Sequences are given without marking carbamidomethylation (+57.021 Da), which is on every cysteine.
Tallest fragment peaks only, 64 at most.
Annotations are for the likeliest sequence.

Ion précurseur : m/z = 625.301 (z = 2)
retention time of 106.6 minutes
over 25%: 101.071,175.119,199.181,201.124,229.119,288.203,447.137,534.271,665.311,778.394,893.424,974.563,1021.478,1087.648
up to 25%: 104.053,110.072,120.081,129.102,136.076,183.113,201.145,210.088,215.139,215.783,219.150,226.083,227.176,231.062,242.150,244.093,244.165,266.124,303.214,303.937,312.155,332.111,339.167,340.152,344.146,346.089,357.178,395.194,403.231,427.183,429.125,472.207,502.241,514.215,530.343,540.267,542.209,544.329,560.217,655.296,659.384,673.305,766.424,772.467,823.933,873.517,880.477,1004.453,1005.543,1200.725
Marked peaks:
y1 +R	175.119
y2 +L	288.203
y3 +D	403.231
y4 +M	534.271
y5 +M	665.311
y6 +L	778.394
y7 +D	893.424
y8 +Q	1021.478
b2 +DL	229.119
b3 +Q	357.178
b4 +D	472.207
y8-NH3	1004.453
y8-H2O++	502.241
b3-H2O	339.167
b3-NH3	340.152
a2	201.124
int. LQ	242.150
int. QD	244.093
imm Q	101.071
imm M	104.053
Best match: DLQDLMMDLR - very strong, 99%
Mods: none
Elemental formula: C51H88N14O18S2
Calculated monoisotopic mass: 1248.5842 Da
Intensity explained: 48%
Bond coverage: 8 of 9
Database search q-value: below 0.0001
Protein: Mitochondrial potassium channel (Ccdc51, Q3URS9)
Neutral mass: 1248.587 Da
Order not fixed by the main ion series: D1-L2
Likely co-fragmented peptide: ILDDDTIITTLENLKR [z=3] - b2 227.176, y2 303.214, y4 530.343, y5 659.384, b6 673.305, y6 772.467, y7 873.517, y8 974.563, y9 1087.648

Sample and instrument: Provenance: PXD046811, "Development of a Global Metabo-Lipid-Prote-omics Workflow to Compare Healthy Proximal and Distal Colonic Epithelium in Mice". Sample source (organism): Mus musculus. Recorded for this sample: genotype: wild type; health: healthy. Protein digestion was performed with trypsin. How were the spectra acquired? On Q Exactive HF-X, using HCD.